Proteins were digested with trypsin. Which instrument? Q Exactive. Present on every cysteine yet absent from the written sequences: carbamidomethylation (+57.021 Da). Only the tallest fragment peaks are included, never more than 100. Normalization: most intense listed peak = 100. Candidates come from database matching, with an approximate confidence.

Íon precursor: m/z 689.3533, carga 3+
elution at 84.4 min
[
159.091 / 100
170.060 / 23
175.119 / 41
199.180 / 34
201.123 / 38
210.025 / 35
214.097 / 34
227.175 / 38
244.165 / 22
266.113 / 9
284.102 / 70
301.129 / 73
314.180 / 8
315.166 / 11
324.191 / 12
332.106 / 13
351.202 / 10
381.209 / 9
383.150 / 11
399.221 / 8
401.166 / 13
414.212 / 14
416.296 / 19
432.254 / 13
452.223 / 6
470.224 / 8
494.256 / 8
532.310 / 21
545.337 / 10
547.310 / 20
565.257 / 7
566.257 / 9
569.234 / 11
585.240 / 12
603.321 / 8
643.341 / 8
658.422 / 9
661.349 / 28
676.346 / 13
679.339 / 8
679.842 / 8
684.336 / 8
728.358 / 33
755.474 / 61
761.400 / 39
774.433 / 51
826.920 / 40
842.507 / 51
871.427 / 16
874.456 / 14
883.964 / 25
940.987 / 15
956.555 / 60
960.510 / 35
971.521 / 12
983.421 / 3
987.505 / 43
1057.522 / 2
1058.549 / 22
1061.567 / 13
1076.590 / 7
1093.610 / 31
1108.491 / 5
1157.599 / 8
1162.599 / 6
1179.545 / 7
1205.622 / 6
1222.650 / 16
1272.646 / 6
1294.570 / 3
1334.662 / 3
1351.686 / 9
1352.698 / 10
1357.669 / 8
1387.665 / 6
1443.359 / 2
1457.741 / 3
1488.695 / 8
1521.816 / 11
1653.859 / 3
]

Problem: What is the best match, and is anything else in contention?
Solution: WNIMGLEEHNSPLELKR, probability 99%

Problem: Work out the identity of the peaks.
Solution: imm. W = 159.091; y(1) = 175.119; b(2)-NH3 = 284.102; b(2) = 301.129; b(3) = 414.212; y(3) = 416.296; y(4) = 545.337; y(9)^2 = 547.310; b(5)-NH3 = 585.240; y(10)-NH3^2 = 603.321; y(5) = 658.422; y(11)^2 = 676.346; y(6) = 755.474; y(13)^2 = 761.400; y(14)^2 = 826.920; y(7) = 842.507; y(15)-H2O^2 = 874.456; y(8) = 956.555; y(9)-NH3 = 1076.590; y(9) = 1093.610; y(10)-NH3 = 1205.622; y(10) = 1222.650; y(11)-NH3 = 1334.662; y(11) = 1351.686; y(11) iso1 = 1352.698

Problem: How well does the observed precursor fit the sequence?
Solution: Expected m/z 689.3544; deviation -1.7 ppm.